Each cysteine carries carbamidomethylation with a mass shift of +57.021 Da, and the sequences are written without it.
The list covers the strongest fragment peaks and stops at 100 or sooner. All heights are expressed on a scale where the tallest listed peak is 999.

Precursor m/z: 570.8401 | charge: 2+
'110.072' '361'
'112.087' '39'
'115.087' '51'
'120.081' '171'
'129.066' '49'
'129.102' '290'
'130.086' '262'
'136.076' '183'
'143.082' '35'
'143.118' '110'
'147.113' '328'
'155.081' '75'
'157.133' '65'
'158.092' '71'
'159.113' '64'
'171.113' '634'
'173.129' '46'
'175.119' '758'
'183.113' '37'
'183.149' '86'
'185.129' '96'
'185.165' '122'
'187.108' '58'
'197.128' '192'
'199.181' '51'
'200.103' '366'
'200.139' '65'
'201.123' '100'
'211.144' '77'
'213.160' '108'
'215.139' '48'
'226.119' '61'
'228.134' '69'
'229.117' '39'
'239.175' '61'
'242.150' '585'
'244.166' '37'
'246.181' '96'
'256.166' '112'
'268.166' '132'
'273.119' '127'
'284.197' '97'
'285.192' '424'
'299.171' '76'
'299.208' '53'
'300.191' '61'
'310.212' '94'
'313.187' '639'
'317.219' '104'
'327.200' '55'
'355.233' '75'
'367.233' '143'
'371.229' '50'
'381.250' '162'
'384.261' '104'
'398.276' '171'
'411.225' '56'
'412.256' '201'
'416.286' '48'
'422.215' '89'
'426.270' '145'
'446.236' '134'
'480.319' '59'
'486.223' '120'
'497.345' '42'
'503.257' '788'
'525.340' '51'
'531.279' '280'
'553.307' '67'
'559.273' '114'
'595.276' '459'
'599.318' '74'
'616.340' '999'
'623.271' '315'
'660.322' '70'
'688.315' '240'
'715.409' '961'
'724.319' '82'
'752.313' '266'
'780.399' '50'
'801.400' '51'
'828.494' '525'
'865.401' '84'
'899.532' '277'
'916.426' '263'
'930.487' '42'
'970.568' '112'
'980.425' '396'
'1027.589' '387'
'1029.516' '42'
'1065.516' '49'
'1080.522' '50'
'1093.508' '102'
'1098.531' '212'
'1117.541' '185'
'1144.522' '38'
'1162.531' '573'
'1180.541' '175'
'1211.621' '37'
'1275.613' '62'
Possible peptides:
1. IGAALVLGGVDR [0.99]
Modifications: none
Explained intensity: 52%
Precursor neutral mass: 1139.666 Da
Cleavage: one end was not made by the enzyme
Order taken from the database: G9-D11
Labelled peaks: 112.087 immonium R-NH3 | 115.087 int. AA-CO | 129.066 int. GA | 143.082 int. AA | 143.118 a2 | 157.133 int. AL-CO | 158.092 y1-NH3 | 171.113 b2 | 175.119 y1 | 185.129 int. AL | 185.165 int. LV-CO | 200.103 int. GAA | 213.160 int. LV | 228.134 int. LGG | 242.150 b3 | 256.166 int. AAL | 273.119 y2-NH3 | 284.197 int. ALV | 285.192 a4 | 313.187 b4 | 355.233 int. AALV | 398.276 a5 | 426.270 b5 | 446.236 y4 | 497.345 a6 | 503.257 y5 | 525.340 b6 | 599.318 y6-NH3 | 616.340 y6 | 715.409 y7 | 828.494 y8 | 899.532 y9 | 970.568 y10 | 1027.589 y11

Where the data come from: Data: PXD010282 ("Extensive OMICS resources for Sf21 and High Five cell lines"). The study covers Spodoptera frugiperda and Trichoplusia ni. Sample details: strain: Sf21; material: cells; extract: tryptic peptides, high pH reversed-phase prefractionated; method: MaxQuant Andromeda peak list, HCD FTMS. Proteolysis: trypsin. The software merged each recognised isotope cluster into one peak at charge 1.